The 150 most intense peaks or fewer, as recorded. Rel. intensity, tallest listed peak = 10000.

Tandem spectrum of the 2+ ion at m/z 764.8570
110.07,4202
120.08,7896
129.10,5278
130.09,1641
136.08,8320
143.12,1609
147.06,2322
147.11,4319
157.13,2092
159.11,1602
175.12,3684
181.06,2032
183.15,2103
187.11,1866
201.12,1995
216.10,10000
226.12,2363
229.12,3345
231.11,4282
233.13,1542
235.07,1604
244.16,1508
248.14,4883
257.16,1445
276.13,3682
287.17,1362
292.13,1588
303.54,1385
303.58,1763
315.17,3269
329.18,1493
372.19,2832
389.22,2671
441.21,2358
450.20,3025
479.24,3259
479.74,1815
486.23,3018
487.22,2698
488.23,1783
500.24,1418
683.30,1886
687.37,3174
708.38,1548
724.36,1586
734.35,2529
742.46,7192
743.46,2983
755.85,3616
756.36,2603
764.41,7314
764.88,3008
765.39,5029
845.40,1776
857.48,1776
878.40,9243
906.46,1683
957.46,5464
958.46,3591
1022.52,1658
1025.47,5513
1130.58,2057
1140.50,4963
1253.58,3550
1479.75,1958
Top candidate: QFLDFGSVNAC[Propionamide]EK
P(correct): 99%
Modifications: propionamide on C11
Precursor error: -2.2 ppm
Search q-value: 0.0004
Protein: Protein-serine/threonine kinase (PDK1, A0A3Q1LYU1)
Stretches of unproven order: Q1-F2, G6-S7, V8-A10, C11-E12
What each peak is: 120.08 -> Imm-F | 129.10 -> y1-H2O | 130.09 -> y1-NH3 | 147.11 -> y1 | 248.14 -> a2 | 276.13 -> b2 | 372.19 -> b3-NH3 | 389.22 -> b3 | 450.20 -> y3 | 486.23 -> b4-H2O | 487.22 -> b4-NH3 | 734.35 -> y6 | 755.85 -> prec-H2O++ | 878.40 -> y8 | 1025.47 -> y9 | 1140.50 -> y10

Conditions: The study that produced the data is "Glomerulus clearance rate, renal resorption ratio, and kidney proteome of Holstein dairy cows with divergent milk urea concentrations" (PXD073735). Species of origin: Bos taurus. Conditions of this sample: strain: German Holstein; material: kidney cortex and medulla; medium: total mixed ration, 15% crude protein. The digest was prepared with trypsin. Analysis was carried out on Q Exactive HF.